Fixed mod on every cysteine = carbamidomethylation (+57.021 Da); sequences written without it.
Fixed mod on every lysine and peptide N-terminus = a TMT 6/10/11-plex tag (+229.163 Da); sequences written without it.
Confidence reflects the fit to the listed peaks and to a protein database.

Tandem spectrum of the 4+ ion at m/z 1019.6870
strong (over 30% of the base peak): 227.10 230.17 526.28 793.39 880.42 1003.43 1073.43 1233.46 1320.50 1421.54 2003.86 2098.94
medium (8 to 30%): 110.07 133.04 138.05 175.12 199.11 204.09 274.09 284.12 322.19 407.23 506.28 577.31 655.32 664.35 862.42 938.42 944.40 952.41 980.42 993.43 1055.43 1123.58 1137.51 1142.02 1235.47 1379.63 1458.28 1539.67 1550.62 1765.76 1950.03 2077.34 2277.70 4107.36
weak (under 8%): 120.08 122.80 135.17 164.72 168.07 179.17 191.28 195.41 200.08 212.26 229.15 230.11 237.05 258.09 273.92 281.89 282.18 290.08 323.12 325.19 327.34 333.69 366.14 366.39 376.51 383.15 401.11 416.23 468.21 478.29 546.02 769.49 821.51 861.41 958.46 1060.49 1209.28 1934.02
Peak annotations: y1 +R = 175.12 | y2 +F = 322.19 | y4 +GF = 526.28 | y5 +E = 655.32 | y7 +CE = 944.40 | y8 +E = 1073.43 | y9 +C = 1233.46 | y10 +S = 1320.50 | y11 +T = 1421.54 | y25+++ = 980.42 | b2 +FE = 506.28 | b3 +A = 577.31 | b4 +S = 664.35 | b5 +E = 793.39 | b6 +S = 880.42 | b8 +PC = 1137.51 | b10 +LE = 1379.63 | b11 +C = 1539.67 | b13 +PE = 1765.76 | b15 +HT = 2003.86 | y8-H2O = 1055.43 | b6-H2O = 862.42 | b15-H2O++ = 993.43 | b16-H2O = 2098.94 | b18-H2O++ = 1142.02 | a2 = 478.29 | int PE-CO = 199.11 | int PE = 227.10 | int GAT = 230.11 | int PC = 258.09 | int PEG = 284.12 | int EC = 290.08 | int PSPEG = 468.21 | immonium H = 110.07 | immonium F = 120.08 | immonium C(cam) = 133.04 | whole tag = 230.17
Best match: FEASESPCLECPEHTLPSPEGATSCECEEGFFR
Confidence: near certain
Other possibilities: -
Elemental formula: C169[13C]4H256N43[15N]O62S4
Monoisotopic mass: 4074.7219 Da
Intensity explained: 69%
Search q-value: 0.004
Taxon: Homo sapiens
Observed mass: 4074.719 Da
Residues whose order the peaks leave open: F1-E2, P7-C8, L9-E10, P12-E13, H14-T15, L16-A22, C27-E28, G30-F31

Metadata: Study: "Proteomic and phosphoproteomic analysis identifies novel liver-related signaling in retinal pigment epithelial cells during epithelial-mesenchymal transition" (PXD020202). The biological source of the sample is Homo sapiens. Sample details: strain: hiPSC-derived retinal pigment epithelium (from IMR-90 fibroblast iPSCs); material: cells. The enzyme used for digestion was trypsin. Instrument = Q Exactive. The peak lists were processed by MaxQuant, which moves fragments of known charge to their 1+ m/z.